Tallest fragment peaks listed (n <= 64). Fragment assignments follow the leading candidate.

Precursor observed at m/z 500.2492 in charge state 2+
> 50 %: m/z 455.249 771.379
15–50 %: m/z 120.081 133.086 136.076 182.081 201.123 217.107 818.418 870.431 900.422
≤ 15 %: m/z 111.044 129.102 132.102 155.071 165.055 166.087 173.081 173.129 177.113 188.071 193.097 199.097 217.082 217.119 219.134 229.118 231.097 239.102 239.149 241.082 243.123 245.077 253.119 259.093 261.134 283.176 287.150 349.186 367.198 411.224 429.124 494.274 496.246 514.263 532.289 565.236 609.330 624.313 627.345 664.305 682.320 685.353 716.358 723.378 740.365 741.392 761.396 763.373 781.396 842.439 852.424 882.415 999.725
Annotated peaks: 182.08 is y1 +Y, 239.10 is y2 +G, 624.31 is y5 +RQT, 771.38 is y6 +F, 900.42 is y7 +E, 229.12 is b2 +VE, 532.29 is b4 +FR, 761.40 is b6 +QT, 818.42 is b7 +G, 882.42 is y7-H2O, 201.12 is a2, 120.08 is immonium F, 136.08 is immonium Y
Putative IDs: {"VEFRQTGY": "high, 99%"}
Monoisotopic mass: 998.4821 Da; Matched intensity: 38%; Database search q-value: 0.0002

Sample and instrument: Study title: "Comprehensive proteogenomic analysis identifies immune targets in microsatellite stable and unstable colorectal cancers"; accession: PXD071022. The sample was prepared from Homo sapiens. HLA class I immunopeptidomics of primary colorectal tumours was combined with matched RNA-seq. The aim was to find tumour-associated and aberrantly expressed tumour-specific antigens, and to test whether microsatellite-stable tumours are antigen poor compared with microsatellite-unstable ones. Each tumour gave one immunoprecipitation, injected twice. The sample: material: primary tumor tissue (large intestine); clinical group: colorectal adenocarcinoma; extract: HLA class I peptides (W6/32 immunoprecipitation). No protease step here; the peptides were measured undigested. Instrument = Orbitrap Ascend.